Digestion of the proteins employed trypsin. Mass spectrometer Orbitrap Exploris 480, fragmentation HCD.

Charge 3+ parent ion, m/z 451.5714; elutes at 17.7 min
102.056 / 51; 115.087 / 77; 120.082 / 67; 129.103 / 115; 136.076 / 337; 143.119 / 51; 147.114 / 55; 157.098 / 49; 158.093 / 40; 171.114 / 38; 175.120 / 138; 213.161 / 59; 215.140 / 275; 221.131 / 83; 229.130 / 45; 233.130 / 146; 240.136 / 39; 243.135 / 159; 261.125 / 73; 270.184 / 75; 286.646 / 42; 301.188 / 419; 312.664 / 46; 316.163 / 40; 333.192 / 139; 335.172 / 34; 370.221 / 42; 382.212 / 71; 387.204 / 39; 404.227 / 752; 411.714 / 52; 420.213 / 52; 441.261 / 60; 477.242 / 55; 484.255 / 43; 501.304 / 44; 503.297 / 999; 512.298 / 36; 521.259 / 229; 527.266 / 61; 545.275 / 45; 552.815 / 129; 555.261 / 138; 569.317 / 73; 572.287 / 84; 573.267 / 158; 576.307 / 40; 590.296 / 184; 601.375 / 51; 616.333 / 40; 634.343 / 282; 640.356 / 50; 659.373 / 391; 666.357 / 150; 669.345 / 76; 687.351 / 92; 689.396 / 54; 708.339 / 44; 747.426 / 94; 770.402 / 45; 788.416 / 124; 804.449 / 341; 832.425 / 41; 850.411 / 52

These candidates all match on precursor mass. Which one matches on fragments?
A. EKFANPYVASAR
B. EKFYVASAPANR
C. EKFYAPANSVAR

A = EKFANPYVASAR. b and y ions matched in the spectrum: 9 for A, 2 for B and 1 for C.

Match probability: 99%
Identified fragments: {"102.056": "a1", "120.082": "Imm-F", "136.076": "Imm-Y", "143.119": "int. VA-CO", "158.093": "y1-NH3", "171.114": "int. VA", "175.120": "y1", "229.130": "y2-NH3", "233.130": "int. PY-CO", "240.136": "b2-H2O", "261.125": "int. PY", "286.646": "b5-H2O^2+", "316.163": "y3-NH3", "333.192": "y3", "335.172": "b6-H2O^2+", "382.212": "y7^2+", "387.204": "b3-H2O", "404.227": "y4", "503.297": "y5", "545.275": "b10-H2O^2+", "572.287": "b5-H2O", "573.267": "b5-NH3", "590.296": "b5", "666.357": "y6", "669.345": "b6-H2O", "687.351": "b6", "850.411": "b7"}